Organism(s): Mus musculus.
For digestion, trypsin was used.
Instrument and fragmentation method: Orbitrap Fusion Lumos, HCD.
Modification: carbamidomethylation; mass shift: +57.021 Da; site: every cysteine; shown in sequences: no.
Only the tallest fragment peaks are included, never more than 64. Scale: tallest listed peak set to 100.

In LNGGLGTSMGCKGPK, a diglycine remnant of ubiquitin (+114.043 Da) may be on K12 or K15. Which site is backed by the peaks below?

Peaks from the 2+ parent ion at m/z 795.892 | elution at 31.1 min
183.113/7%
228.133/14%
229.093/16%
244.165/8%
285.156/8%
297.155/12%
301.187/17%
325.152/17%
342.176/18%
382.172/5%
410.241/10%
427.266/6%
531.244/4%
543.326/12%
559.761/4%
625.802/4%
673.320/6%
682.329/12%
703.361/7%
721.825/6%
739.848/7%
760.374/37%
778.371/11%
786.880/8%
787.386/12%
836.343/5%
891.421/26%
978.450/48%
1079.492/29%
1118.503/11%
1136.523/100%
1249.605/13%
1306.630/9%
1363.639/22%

The peptide is LNGGLGTSMGCK(gg)GPK; the site is K12. Compatible with y2 at 244.165 and y3 at 301.187: K12. Not compatible: K15.

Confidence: 99%
Fragment annotation:
228.133: b2
229.093: int. NGG
244.165: y2
285.156: b3
301.187: y3
325.152: b4-NH3
342.176: b4
531.244: y9-H2O++
543.326: y4
559.761: y10-H2O++
673.320: y13-H2O++
682.329: y13++
703.361: y5
760.374: y6
786.880: precursor-H2O++
787.386: precursor-NH3++
891.421: y7
978.450: y8
1079.492: y9
1118.503: y10-H2O
1136.523: y10
1249.605: y11
1306.630: y12
1363.639: y13